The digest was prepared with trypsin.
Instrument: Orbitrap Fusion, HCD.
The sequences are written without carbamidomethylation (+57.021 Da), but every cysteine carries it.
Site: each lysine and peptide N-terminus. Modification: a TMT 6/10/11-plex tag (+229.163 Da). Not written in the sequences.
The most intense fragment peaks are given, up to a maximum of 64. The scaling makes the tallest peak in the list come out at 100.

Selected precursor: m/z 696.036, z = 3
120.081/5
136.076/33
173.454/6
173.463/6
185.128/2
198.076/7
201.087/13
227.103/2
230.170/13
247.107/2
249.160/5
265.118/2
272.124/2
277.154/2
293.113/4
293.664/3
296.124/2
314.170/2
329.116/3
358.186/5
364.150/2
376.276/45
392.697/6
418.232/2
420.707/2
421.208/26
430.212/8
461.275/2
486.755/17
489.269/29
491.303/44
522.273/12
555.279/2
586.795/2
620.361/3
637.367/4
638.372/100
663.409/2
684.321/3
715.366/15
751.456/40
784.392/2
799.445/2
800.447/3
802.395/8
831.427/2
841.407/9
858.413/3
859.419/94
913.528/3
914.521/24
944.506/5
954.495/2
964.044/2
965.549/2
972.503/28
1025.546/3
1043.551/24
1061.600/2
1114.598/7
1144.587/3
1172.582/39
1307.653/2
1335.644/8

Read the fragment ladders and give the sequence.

With a charge of 3+, the precursor at m/z 696.036 amounts to 2085.086 Da as a neutral molecule.

Series: y; read from: C-terminus; start: water plus a proton (19.018):
y1 376.276: +357.258 = K(+229.16)
y2 491.303: +115.027 = D
y3 638.372: +147.069 = F
y4 751.456: +113.084 = L/I
y5 914.521: +163.065 = Y
y7 1114.598: +200.077 = maybe A + E; order not shown
From: last y ion; to: whole peptide (MH+); difference: 971.50 = residues not identified by this step

Reading the b ions from the N-terminus, with a proton (1.007) as the start:
b2 418.232: +417.225 = maybe G + M, or S + T, after taking off the terminal +229.16; order not shown
b3 489.269: +71.037 = A
b5 715.366: +226.097 = maybe E + P; order not shown
b6 802.395: +87.029 = S
b7 859.419: +57.024 = G
b8 972.503: +113.084 = L/I
b10 1172.582: +200.079 = maybe A + E; order not shown
b11 1335.644: +163.062 = Y

Result: (417.225 Da)A(226.097 Da)SGL(200.079 Da)YLFDK, incomplete where a mass is shown. Leu and Ile weigh the same, so both are written L.

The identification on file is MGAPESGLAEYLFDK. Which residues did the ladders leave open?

417.225 = [TMT6plex]-MG (calculated 417.225)
226.097 = PE (calculated 226.095)
200.079 = AE (calculated 200.080)
Its calculated mass is 2085.086 Da, and the precursor gives 2085.086.

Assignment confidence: high
What each peak is: 638.372 [y3], 859.419 [b7], 376.276 [y1], 491.303 [y2], 751.456 [y4], 1172.582 [b10], 136.076 [imm(Y)], 489.269 [b3], 972.503 [b8], 1043.551 [prec(2+)], 914.521 [y5], 715.366 [b5], 201.087 [internal AE], 230.170 [intact tag], 841.407 [b7-18], 1335.644 [b11], 802.395 [b6], 1114.598 [y7], 120.081 [imm(F)], 249.160 [internal YL-28], 944.506 [a8], 293.113 [internal EY], 1144.587 [a10], 620.361 [y3-18], 364.150 [internal AEY], 461.275 [a3], 555.279 [internal PESGLA], 314.170 [internal LAE], 784.392 [b6-18], 954.495 [b8-18], 277.154 [internal YL], 265.118 [internal EY-28], 831.427 [a7], 185.128 [internal LA], 227.103 [internal PE], 1307.653 [a11], 418.232 [b2]